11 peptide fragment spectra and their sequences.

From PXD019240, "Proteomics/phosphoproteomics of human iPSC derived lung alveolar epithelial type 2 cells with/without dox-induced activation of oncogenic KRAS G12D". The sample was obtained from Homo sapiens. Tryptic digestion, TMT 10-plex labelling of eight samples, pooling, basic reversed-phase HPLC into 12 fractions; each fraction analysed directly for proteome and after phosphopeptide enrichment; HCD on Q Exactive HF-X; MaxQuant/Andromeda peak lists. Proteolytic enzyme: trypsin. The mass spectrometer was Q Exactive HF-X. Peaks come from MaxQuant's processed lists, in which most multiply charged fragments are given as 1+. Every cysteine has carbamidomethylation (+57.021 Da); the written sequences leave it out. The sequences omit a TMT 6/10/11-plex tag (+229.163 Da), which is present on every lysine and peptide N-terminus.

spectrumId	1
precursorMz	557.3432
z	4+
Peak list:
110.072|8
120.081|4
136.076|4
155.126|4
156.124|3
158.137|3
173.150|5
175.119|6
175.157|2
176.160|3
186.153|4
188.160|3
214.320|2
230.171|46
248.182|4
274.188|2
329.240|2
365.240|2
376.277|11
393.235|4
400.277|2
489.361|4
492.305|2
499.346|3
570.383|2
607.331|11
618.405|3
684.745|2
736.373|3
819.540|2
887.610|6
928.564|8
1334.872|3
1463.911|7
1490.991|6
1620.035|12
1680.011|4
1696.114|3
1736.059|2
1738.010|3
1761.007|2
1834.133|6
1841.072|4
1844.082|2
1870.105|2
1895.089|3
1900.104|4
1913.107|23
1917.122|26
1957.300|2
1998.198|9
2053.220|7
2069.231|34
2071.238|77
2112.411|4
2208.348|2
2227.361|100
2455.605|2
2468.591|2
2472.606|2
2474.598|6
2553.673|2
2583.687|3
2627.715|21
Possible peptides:
- YVDEASKKEIK (high, 90%)
PTMs: only the fixed ones | Explained intensity: 21% | From protein: Small ribosomal subunit protein uS9 (RPS16, P62249) | Species: Homo sapiens | Order not shown by the fragments: A5-K8
Peak annotations:
Y immonium	136.08
intact tag	230.17
a1	365.24
y1	376.28
b1	393.24
y2	489.36
b2	492.31
b3	607.33
y3	618.41
b4	736.37
y7	1490.99
y8	1620.04
b9	1738.01
y10	1834.13

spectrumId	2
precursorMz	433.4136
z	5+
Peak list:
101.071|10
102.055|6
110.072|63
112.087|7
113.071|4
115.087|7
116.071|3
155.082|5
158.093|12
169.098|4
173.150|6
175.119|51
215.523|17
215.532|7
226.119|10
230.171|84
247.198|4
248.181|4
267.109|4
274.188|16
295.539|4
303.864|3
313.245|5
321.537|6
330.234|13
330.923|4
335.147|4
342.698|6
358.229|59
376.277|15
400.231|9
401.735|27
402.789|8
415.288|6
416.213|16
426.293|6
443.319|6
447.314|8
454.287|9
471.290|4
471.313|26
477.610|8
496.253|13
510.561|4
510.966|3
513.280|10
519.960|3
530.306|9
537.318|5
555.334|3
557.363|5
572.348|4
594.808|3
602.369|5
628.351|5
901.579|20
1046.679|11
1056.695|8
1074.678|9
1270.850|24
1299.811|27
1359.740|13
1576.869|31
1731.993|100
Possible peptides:
- QLVM(+15.99)NHM(+15.99)HHEDQQVR (high, 90%)
PTMs: oxidation on M4 and oxidation on M7 | Explained intensity: 43% | From protein: V-type proton ATPase subunit H (ATP6V1H, Q9UI12) | Species: Homo sapiens | Order not shown by the fragments: V3-D11
Peak annotations:
Q immonium	101.07
E immonium	102.06
H immonium	110.07
R-NH3 immonium	112.09
y1-NH3	158.09
y1	175.12
intact tag	230.17
y2	274.19
a1	330.23
b1	358.23
a2	443.32
b2-NH3	454.29
b2	471.31
y4-NH3	513.28
y4	530.31

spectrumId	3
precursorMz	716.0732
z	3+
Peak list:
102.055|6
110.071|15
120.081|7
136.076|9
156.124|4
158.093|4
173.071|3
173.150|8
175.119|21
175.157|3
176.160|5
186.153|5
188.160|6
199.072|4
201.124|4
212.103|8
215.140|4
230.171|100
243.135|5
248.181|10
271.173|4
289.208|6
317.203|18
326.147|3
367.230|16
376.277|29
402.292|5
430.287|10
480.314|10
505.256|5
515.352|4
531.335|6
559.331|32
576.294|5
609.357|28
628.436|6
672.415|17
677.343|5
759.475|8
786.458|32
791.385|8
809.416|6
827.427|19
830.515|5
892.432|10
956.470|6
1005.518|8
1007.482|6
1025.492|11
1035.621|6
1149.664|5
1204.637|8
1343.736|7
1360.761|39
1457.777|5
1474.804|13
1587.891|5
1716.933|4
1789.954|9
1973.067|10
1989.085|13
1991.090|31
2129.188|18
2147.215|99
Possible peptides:
- SLELNPNNSTAMLRK (very high, 99%)
PTMs: only the fixed ones | Explained intensity: 45% | From protein: Protein SGT1 homolog (SUGT1, Q9Y2Z0) | Species: Homo sapiens | Order not shown by the fragments: P6-N7, S9-R14
Peak annotations:
E immonium	102.06
intact tag	230.17
a1	289.21
b1	317.20
NPN internal	326.15
y1	376.28
a2	402.29
b2	430.29
y2-NH3	515.35
a3	531.34
b3	559.33
y3-NH3	628.44
b4	672.42
y4-NH3	759.48
b5	786.46
y5-NH3	830.52
y7	1035.62
y8	1149.66
y10-NH3	1343.74
y10	1360.76
y11-NH3	1457.78
y11	1474.80
y12	1587.89
y13	1716.93

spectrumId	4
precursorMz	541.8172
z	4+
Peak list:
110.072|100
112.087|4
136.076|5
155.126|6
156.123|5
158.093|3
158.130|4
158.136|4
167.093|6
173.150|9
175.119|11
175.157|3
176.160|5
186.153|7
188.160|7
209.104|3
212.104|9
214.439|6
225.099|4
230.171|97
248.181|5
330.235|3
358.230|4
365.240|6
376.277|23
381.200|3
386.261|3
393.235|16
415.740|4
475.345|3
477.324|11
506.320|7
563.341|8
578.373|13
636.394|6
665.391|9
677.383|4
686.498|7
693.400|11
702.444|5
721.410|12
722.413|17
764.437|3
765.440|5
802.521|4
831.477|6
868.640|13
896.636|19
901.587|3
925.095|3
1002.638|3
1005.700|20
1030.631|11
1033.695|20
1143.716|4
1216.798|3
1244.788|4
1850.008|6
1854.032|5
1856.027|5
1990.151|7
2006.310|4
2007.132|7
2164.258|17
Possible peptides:
- QSKVELACGKSNR (high, 90%)
PTMs: only the fixed ones | Explained intensity: 26% | From protein: N-acetylglucosamine-1-phosphotransferase subunit gamma (GNPTG, Q9UJJ9) | Species: Homo sapiens | Order not shown by the fragments: S2-K3, A7-N12
Peak annotations:
R-NH3 immonium	112.09
y1-NH3	158.09
y1	175.12
intact tag	230.17
a1	330.24
b1	358.23
b3	802.52
b4	901.59
a5	1002.64
b5	1030.63
b6	1143.72
b12	1990.15
prec	2164.26

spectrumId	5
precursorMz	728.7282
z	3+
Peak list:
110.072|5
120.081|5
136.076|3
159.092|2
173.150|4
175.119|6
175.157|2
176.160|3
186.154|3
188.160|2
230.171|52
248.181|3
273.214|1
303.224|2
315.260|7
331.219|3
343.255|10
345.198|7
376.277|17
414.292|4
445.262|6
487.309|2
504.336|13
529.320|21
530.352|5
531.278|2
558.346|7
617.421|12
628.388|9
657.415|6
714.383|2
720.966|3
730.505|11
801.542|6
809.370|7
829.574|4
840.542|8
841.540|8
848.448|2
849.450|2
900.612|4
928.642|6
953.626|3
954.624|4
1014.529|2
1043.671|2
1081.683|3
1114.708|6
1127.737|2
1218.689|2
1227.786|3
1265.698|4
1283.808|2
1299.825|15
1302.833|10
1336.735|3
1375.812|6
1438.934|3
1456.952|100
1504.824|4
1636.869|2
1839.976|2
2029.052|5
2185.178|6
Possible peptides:
- DWYDVKAPAMFNIR (high, 90%)
PTMs: only the fixed ones | Explained intensity: 23% | From protein: Small ribosomal subunit protein eS1 (RPS3A, P61247) | Species: Homo sapiens | Order not shown by the fragments: Y3-D4, V5-K6, P8-A9, M10-I13
Peak annotations:
F immonium	120.08
Y immonium	136.08
W immonium	159.09
y1	175.12
intact tag	230.17
b1	345.20
b2	531.28
b4	809.37
y7	848.45
b6	1265.70
b7	1336.74
y10	1375.81
b9	1504.82
y12-NH3	1636.87
y13	1839.98

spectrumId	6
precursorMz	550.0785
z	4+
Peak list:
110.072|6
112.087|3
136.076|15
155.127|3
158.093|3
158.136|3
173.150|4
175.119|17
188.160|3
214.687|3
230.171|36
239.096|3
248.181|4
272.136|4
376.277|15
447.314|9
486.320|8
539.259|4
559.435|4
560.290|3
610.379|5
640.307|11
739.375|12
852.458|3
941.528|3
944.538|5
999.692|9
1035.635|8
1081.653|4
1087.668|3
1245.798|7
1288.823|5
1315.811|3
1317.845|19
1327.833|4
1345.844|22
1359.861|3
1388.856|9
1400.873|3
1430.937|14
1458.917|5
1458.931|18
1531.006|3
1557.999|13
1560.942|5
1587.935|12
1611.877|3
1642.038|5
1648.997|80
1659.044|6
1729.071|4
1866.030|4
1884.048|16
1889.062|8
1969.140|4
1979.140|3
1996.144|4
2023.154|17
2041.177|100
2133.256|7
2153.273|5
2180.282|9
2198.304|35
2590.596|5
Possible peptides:
- KGEKNTIVTSYNR (high, 90%)
PTMs: only the fixed ones | Explained intensity: 31% | From protein: Aconitate hydratase, mitochondrial (ACO2, Q99798) | Species: Homo sapiens | Order not shown by the fragments: K1-T6, S10-N12
Peak annotations:
R-NH3 immonium	112.09
Y immonium	136.08
y1-NH3	158.09
y1	175.12
intact tag	230.17
y2-NH3	272.14
y4	539.26
a1	559.44
y5	640.31
y6	739.38
y7	852.46
a6	1317.85
b6-H2O	1327.83
b6	1345.84
a7	1430.94
b7	1458.93
b8	1558.00
b9	1659.04

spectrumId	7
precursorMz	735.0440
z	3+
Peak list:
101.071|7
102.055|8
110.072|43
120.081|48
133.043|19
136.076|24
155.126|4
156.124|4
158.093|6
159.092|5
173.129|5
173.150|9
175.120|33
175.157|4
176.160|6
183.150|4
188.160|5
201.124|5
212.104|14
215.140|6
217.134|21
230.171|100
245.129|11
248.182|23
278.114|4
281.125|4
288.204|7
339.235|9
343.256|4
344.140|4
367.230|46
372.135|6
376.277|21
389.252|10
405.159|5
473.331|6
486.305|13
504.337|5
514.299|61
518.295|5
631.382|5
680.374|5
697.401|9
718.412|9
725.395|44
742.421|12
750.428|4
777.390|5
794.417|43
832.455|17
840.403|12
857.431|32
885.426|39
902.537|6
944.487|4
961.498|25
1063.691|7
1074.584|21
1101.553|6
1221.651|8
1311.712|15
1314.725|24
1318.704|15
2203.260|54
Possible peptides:
- HFPNCPFLENSLETLR (very high, 99%)
PTMs: only the fixed ones | Explained intensity: 67% | From protein: Baculoviral IAP repeat-containing protein 2 (BIRC2, Q13490) | Species: Homo sapiens | Order not shown by the fragments: P3-N4
Peak annotations:
E immonium	102.06
H immonium	110.07
F immonium	120.08
C(cam) immonium	133.04
y1-NH3	158.09
SL-CO internal	173.13
y1	175.12
SL internal	201.12
PN internal	212.10
TL internal	215.14
FP-CO internal	217.13
intact tag	230.17
FP internal	245.13
y2	288.20
a1	339.24
b1	367.23
PNC internal	372.14
y3	389.25
CPF internal	405.16
a2	486.31
b2	514.30
y4	518.30
y5	631.38
a4	697.40
y6	718.41
b4	725.40
y7	832.46
a5	857.43
b5	885.43
y8	961.50
y9	1074.58
y10	1221.65
y11	1318.70

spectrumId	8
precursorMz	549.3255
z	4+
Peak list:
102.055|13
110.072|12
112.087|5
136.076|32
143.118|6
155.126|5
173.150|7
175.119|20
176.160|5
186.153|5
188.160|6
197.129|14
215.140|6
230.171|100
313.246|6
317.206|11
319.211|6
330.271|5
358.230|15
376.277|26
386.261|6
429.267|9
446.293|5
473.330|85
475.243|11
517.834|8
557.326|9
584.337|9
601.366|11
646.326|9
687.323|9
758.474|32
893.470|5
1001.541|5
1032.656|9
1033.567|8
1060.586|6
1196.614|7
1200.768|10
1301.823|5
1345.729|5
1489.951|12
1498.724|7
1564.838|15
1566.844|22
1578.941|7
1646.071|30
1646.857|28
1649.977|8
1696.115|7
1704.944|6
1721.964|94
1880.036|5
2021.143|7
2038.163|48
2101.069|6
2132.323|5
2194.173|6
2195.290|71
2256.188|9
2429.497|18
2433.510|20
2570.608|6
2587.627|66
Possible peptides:
- SQRYESLKGVDPK (high, 90%)
PTMs: only the fixed ones | Explained intensity: 38% | From protein: Large ribosomal subunit protein eL29 (RPL29, P47914) | Species: Homo sapiens | Order not shown by the fragments: Q2-R3, Y4-E5, S6-D11
Peak annotations:
E immonium	102.06
R-NH3 immonium	112.09
Y immonium	136.08
intact tag	230.17
b1	317.21
y1	376.28
y2	473.33
b3-NH3	584.34
b3	601.37
b5	893.47
y8	1301.82
b11-NH3	1704.94
b11	1721.96

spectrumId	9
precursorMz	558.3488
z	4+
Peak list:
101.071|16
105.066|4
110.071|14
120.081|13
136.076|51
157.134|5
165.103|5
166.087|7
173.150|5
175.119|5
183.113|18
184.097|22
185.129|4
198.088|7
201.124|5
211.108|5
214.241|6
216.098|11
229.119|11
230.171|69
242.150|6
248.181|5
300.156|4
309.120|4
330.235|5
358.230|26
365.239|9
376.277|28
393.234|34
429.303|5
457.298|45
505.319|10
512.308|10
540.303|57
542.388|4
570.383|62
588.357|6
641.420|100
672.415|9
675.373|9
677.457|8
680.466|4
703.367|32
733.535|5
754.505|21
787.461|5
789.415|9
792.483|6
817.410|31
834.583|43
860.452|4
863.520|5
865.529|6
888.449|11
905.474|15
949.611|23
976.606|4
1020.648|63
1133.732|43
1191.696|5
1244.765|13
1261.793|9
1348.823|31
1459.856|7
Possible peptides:
- QVLALQSQLADTKK (very high, 99%)
PTMs: only the fixed ones | Explained intensity: 59% | From protein: Myosin-10 (MYH10, P35580) | Species: Homo sapiens | Order not shown by the fragments: none
Peak annotations:
Q immonium	101.07
LA-CO internal	157.13
LA internal	185.13
QS-H2O internal	198.09
QS internal	216.10
intact tag	230.17
LQ internal	242.15
LAD internal	300.16
a1	330.24
b1	358.23
y1	376.28
a2	429.30
b2	457.30
a3	542.39
b3	570.38
b4	641.42
y2	733.54
b5	754.51
y3	834.58
b6-NH3	865.53
y4	949.61
y5	1020.65
y6	1133.73
y7-NH3	1244.77
y7	1261.79
y8	1348.82
y9-NH3	1459.86

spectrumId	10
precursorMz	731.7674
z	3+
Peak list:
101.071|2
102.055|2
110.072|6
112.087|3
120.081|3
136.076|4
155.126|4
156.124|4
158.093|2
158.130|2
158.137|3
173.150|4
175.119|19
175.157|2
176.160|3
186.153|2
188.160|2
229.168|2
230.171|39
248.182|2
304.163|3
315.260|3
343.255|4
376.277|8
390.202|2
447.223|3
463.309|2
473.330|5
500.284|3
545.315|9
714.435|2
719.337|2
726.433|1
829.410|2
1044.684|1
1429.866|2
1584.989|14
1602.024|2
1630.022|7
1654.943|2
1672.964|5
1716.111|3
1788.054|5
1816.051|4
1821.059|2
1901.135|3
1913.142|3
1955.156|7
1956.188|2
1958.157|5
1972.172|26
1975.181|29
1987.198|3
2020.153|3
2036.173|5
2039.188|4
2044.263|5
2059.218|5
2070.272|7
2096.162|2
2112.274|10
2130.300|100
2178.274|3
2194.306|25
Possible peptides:
- LSDKGLKAELM(+15.99)ER (high, 90%)
PTMs: oxidation on M11 | Explained intensity: 24% | From protein: Heterogeneous nuclear ribonucleoprotein U (HNRNPU, Q00839) | Species: Homo sapiens | Order not shown by the fragments: S2-D3, K4-E9, L10-M11
Peak annotations:
E immonium	102.06
R-NH3 immonium	112.09
y1-NH3	158.09
y1	175.12
intact tag	230.17
y2	304.16
a1	315.26
b1	343.26
y4-CH4SO	500.28
b3	545.32
y10-CH4SO	1584.99
a9	1602.02
b9	1630.02

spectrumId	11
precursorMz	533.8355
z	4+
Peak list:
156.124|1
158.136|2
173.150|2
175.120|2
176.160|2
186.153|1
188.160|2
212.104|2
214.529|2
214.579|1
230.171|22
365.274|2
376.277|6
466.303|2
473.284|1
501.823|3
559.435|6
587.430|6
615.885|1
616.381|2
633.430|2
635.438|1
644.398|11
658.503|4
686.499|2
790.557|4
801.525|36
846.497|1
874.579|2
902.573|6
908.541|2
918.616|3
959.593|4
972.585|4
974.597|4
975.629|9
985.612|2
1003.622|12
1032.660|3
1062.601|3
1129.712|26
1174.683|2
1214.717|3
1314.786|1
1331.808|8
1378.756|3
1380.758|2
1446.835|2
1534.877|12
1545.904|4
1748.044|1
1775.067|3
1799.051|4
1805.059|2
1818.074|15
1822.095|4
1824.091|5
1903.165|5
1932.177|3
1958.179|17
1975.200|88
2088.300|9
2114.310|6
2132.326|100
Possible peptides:
- KVDTTPNQGKK (very high, 99%)
PTMs: only the fixed ones | Explained intensity: 53% | From protein: Ribosome-binding protein 1 (RRBP1, Q9P2E9) | Species: Homo sapiens | Order not shown by the fragments: G9-K10
Peak annotations:
intact tag	230.17
y1	376.28
a1	559.44
b1	587.43
y7++	615.89
a2	658.50
b2	686.50
y3	790.56
b3	801.53
a4	874.58
b4	902.57
y4	918.62
a5	975.63
b5-H2O	985.61
b5	1003.62
y5	1032.66
y6	1129.71
b7	1214.72
y8-NH3	1314.79
y8	1331.81
y9	1446.84
y10	1545.90
prec	2132.33